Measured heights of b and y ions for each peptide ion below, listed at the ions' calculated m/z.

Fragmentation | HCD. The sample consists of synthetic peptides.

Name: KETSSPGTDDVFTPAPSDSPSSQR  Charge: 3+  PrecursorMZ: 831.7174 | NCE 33
BEGIN PEAKS
(175.119, 68) <y(1)>
(258.145, 28) <b(2)>
(303.178, 24) <y(2)>
(359.193, 43) <b(3)>
(390.210, 19) <y(3)>
(446.225, 35) <b(4)>
(452.206, 17) <b(9)(2+)>
(477.242, 27) <y(4)>
(480.723, 840) <y(9)(2+)>
(509.720, 52) <b(10)(2+)>
(516.241, 88) <y(10)(2+)>
(533.257, 146) <b(5)>
(559.254, 34) <b(11)(2+)>
(564.768, 154) <y(11)(2+)>
(574.294, 348) <y(5)>
(615.291, 89) <y(12)(2+)>
(630.309, 23) <b(6)>
(632.788, 13) <b(12)(2+)>
(661.326, 536) <y(6)>
(683.312, 35) <b(13)(2+)>
(687.331, 21) <b(7)>
(731.838, 21) <b(14)(2+)>
(776.353, 233) <y(7)>
(788.378, 38) <b(8)>
(863.385, 265) <y(8)>
(903.405, 52) <b(9)>
(960.429, 1000) <b(19)(2+)>
(960.438, 1000) <y(9)>
(1018.432, 252) <b(10)>
(1031.475, 152) <y(10)>
(1117.501, 291) <b(11)>
(1118.504, 143) <y(22)(2+)>
(1128.528, 844) <y(11)>
(1229.576, 98) <y(12)>
(1264.569, 105) <b(12)>
(1365.617, 111) <b(13)>
(1376.644, 42) <y(13)>
(1533.707, 39) <b(15)>
END PEAKS

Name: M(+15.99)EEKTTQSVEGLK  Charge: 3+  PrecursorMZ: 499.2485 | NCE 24
BEGIN PEAKS
(147.113, 155) <y(1)>
(159.113, 44) <y(3)(2+)>
(260.197, 37) <y(2)>
(273.168, 104) <y(5)(2+)>
(277.085, 136) <b(2)>
(316.684, 36) <y(6)(2+)>
(317.218, 169) <y(3)>
(368.663, 94) <b(6)(2+)>
(380.714, 115) <y(7)(2+)>
(431.237, 29) <y(8)(2+)>
(432.692, 167) <b(7)(2+)>
(446.261, 305) <y(4)>
(476.208, 114) <b(8)(2+)>
(534.223, 31) <b(4)>
(545.329, 246) <y(5)>
(545.809, 130) <y(10)(2+)>
(610.330, 475) <y(11)(2+)>
(618.774, 73) <b(11)(2+)>
(632.361, 1000) <y(6)>
(635.271, 62) <b(5)>
(674.851, 271) <y(12)(2+)>
(736.318, 80) <b(6)>
(760.420, 230) <y(7)>
(861.468, 57) <y(8)>
(864.377, 34) <b(7)>
(962.515, 33) <y(9)>
END PEAKS

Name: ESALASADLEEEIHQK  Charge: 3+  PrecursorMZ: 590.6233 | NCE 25
BEGIN PEAKS
(147.113, 19) <y(1)>
(217.082, 35) <b(2)>
(275.171, 34) <y(2)>
(288.119, 36) <b(3)>
(392.203, 2) <y(6)(2+)>
(401.203, 10) <b(4)>
(412.230, 44) <y(3)>
(456.725, 7) <y(7)(2+)>
(472.240, 6) <b(5)>
(513.267, 26) <y(8)(2+)>
(525.314, 20) <y(4)>
(559.272, 2) <b(6)>
(570.780, 54) <y(9)(2+)>
(606.299, 113) <y(10)(2+)>
(649.815, 648) <y(11)(2+)>
(654.357, 29) <y(5)>
(685.333, 1000) <y(12)(2+)>
(741.875, 178) <y(13)(2+)>
(745.336, 3) <b(8)>
(777.394, 132) <y(14)(2+)>
(783.400, 44) <y(6)>
(820.910, 31) <y(15)(2+)>
(858.420, 2) <b(9)>
(912.442, 54) <y(7)>
(1025.526, 23) <y(8)>
(1140.553, 19) <y(9)>
(1211.590, 7) <y(10)>
(1298.622, 4) <y(11)>
(1369.659, 4) <y(12)>
END PEAKS

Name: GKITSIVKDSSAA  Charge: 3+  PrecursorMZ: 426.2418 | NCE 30
BEGIN PEAKS
(161.092, 383) <y(2)>
(186.124, 1000) <b(2)>
(299.208, 812) <b(3)>
(400.255, 205) <b(4)>
(487.287, 263) <b(5)>
(558.817, 130) <b(11)(2+)>
(578.278, 310) <y(6)>
(600.372, 334) <b(6)>
(677.346, 215) <y(7)>
(699.440, 292) <b(7)>
END PEAKS

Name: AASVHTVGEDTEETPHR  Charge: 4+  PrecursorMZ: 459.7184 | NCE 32
BEGIN PEAKS
(143.081, 293) <b(2)>
(175.119, 357) <y(1)>
(205.119, 232) <y(3)(2+)>
(255.643, 68) <y(4)(2+)>
(312.178, 140) <y(2)>
(409.231, 1000) <y(3)>
(435.209, 20) <y(7)(2+)>
(510.278, 531) <y(4)>
(567.289, 20) <b(6)>
(585.755, 27) <y(10)(2+)>
(639.321, 666) <y(5)>
(666.357, 21) <b(7)>
(768.363, 322) <y(6)>
(869.411, 112) <y(7)>
(967.448, 21) <b(10)>
(984.438, 61) <y(8)>
(1170.502, 66) <y(10)>
END PEAKS

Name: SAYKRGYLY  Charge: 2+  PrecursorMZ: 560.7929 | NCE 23
BEGIN PEAKS
(159.076, 155) <b(2)>
(182.081, 141) <y(1)>
(295.165, 135) <y(2)>
(322.140, 75) <b(3)>
(400.227, 25) <y(6)(2+)>
(413.714, 68) <b(7)(2+)>
(470.256, 1000) <b(8)(2+)>
(481.758, 460) <y(7)(2+)>
(517.277, 128) <y(8)(2+)>
(606.336, 51) <b(5)>
(663.357, 16) <b(6)>
(671.351, 100) <y(5)>
(799.446, 154) <y(6)>
(826.421, 171) <b(7)>
(939.505, 147) <b(8)>
(962.509, 204) <y(7)>
END PEAKS

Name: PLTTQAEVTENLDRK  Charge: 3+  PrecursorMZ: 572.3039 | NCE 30
BEGIN PEAKS
(147.113, 129) <y(1)>
(211.144, 400) <b(2)>
(303.214, 230) <y(2)>
(312.192, 138) <b(3)>
(323.188, 46) <y(5)(2+)>
(387.709, 36) <y(6)(2+)>
(413.239, 29) <b(4)>
(418.241, 106) <y(3)>
(438.233, 199) <y(7)(2+)>
(487.767, 100) <y(8)(2+)>
(531.325, 116) <y(4)>
(541.298, 146) <b(5)>
(552.288, 81) <y(9)(2+)>
(587.807, 130) <y(10)(2+)>
(612.335, 176) <b(6)>
(645.368, 316) <y(5)>
(651.836, 172) <y(11)(2+)>
(702.360, 290) <y(12)(2+)>
(741.378, 287) <b(7)>
(752.884, 1000) <y(13)(2+)>
(774.410, 294) <y(6)>
(809.426, 357) <y(14)(2+)>
(840.446, 94) <b(8)>
(875.458, 484) <y(7)>
(941.494, 25) <b(9)>
(974.527, 176) <y(8)>
(1103.569, 99) <y(9)>
(1174.606, 103) <y(10)>
(1302.665, 26) <y(11)>
END PEAKS